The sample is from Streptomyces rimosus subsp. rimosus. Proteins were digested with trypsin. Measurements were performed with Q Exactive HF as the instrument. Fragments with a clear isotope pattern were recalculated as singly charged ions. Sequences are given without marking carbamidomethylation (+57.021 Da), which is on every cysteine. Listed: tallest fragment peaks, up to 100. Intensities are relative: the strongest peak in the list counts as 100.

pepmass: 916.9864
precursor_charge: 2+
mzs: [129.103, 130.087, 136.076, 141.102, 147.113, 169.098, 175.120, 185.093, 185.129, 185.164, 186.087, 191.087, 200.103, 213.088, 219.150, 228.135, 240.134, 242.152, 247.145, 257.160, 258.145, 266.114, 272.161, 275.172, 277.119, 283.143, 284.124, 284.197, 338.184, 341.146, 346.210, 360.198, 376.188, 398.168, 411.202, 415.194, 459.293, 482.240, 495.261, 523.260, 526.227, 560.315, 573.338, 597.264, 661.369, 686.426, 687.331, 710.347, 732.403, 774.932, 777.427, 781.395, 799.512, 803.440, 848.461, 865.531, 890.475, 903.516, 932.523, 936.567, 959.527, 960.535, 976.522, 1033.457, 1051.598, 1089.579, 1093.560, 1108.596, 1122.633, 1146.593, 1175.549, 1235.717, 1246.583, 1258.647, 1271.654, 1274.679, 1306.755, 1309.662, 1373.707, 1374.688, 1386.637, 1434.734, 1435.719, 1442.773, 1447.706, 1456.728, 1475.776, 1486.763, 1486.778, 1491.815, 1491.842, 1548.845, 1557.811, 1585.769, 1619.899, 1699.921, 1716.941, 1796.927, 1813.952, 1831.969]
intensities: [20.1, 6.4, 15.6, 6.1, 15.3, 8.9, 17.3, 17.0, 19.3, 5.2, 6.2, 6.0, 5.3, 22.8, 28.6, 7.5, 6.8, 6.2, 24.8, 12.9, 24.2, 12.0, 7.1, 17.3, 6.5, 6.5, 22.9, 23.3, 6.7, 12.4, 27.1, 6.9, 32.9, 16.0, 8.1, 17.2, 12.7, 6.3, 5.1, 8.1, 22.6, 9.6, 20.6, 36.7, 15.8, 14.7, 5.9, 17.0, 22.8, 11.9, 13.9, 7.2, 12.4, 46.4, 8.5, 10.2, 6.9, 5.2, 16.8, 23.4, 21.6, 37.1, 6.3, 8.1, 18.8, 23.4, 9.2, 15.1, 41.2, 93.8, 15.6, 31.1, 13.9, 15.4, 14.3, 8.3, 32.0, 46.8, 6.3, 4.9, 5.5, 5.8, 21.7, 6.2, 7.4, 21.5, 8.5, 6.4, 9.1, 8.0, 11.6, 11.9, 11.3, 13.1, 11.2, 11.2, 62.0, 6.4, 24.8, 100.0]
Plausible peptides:
1. DPAGGQALADHLLNLAQK via the M+1 peak | 90%
Explained intensity: 46%
Bond coverage: 17 of 17
Measured neutral mass: 1831.958 Da (M+1 peak)
Marked peaks: 147.113 = y(1); 275.172 = y(2); 346.210 = y(3); 459.293 = y(4); 573.338 = y(5); 686.426 = y(6); 799.512 = y(7); 936.567 = y(8); 1051.598 = y(9); 1122.633 = y(10); 1235.717 = y(11); 1306.755 = y(12); 1491.815 = y(14); 1548.845 = y(15); 774.932 = y(15) 2+; 1619.899 = y(16); 1716.941 = y(17); 213.088 = b(2); 284.124 = b(3); 341.146 = b(4); 398.168 = b(5); 526.227 = b(6); 597.264 = b(7); 710.347 = b(8); 781.395 = b(9); 1373.707 = b(14); 1486.763 = b(15); 1557.811 = b(16); 129.103 = y(1)-H2O; 130.087 = y(1)-NH3; 257.160 = y(2)-H2O; 258.145 = y(2)-NH3; 1699.921 = y(17)-NH3; 266.114 = b(3)-H2O; 185.093 = a(2); 1831.969 = precursor; 186.087 = internal-AGG; 283.143 = internal-PAGG; 411.202 = internal-PAGGQ; 482.240 = internal-PAGGQA